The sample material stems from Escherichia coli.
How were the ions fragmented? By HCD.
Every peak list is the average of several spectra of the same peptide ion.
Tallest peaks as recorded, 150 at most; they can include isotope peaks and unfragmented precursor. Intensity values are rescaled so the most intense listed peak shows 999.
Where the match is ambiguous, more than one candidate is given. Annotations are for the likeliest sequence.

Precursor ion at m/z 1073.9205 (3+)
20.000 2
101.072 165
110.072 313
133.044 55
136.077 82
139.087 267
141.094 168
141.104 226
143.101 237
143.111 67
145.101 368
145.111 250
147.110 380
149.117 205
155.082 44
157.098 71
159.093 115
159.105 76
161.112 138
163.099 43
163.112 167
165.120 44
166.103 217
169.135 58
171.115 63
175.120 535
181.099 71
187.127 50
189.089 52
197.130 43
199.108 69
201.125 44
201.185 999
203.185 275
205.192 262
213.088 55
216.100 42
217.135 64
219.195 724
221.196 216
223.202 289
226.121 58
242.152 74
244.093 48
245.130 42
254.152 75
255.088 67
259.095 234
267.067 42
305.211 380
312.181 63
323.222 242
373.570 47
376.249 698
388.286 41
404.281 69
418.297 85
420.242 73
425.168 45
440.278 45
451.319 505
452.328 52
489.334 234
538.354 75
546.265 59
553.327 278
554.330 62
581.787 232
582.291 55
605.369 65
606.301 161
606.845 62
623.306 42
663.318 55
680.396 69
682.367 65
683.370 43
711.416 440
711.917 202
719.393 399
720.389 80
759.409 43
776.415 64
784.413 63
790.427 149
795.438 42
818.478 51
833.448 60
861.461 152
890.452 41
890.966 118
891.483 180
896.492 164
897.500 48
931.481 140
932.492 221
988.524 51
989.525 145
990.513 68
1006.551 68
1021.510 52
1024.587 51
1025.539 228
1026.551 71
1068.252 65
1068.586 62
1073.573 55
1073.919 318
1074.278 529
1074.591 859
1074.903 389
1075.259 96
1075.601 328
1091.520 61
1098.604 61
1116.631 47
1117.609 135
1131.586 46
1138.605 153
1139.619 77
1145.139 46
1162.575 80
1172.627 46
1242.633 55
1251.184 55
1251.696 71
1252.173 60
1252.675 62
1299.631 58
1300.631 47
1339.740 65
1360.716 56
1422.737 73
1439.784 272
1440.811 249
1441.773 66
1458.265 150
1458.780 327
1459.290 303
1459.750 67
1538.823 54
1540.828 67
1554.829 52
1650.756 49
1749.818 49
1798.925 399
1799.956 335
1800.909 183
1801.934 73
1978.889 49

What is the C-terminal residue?
Arginine, i.e. R.

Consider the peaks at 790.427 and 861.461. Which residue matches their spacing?
The gap is 71.034, which matches alanine (A), residue mass 71.037.

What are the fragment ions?
175.120 -> y1 +R, 312.181 -> y2 +H, 553.327 -> y5 +GLA, 682.367 -> y6 +E, 795.438 -> y7 +L, 896.492 -> y8 +T, 1025.539 -> y9 +E, 1138.605 -> y10 +L, 1439.784 -> y13 +TSL, 1554.829 -> y14 +D, 1798.925 -> y16 +PF, 1251.184 -> y21^2+, 1422.737 -> y24^2+ +IDD, 376.249 -> b1 +(itraq8)-A, 489.334 -> b2 +I, 719.393 -> b4 +DD, 790.427 -> b5 +A, 861.461 -> b6 +A, 932.492 -> b7 +A, 989.525 -> b8 +G, 711.416 -> b9^2+ +K(itraq8), 833.448 -> b11^2+ +PF, 890.966 -> b12^2+ +D, 891.483 -> y16-NH3^2+, 1068.252 -> precursor-NH3^3+, 1073.919 -> precursor^3+, 242.152 -> internal GLA, 110.072 -> immonium H, 305.211 -> whole tag, 554.330 -> y5 iso1, 683.370 -> y6 iso1, 711.917 -> b9^2+ iso1, 720.389 -> b4 iso1, 897.500 -> y8 iso1, 990.513 -> b8 iso1, 1026.551 -> y9 iso1, 1068.586 -> precursor-NH3^3+ iso1, 1139.619 -> y10 iso1, 1251.696 -> y21^2+ iso1, 1440.811 -> y13 iso1, 1799.956 -> y16 iso1

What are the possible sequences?
(itraq8)-AIDDAAAGK(itraq8)PFDTSLLETLEGLAHR
Reliability: almost certain
Not ruled out: nothing close

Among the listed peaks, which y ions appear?
y1, y2, y5, y6, y7, y8, y9, y10, y13, y14, y16, y21 and y24.

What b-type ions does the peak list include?
b1, b2, b4, b5, b6, b7, b8, b9, b11 and b12.

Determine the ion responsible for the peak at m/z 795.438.
m/z 795.438 corresponds to y7, i.e. the last 7 residues (LEGLAHR), charge 1+.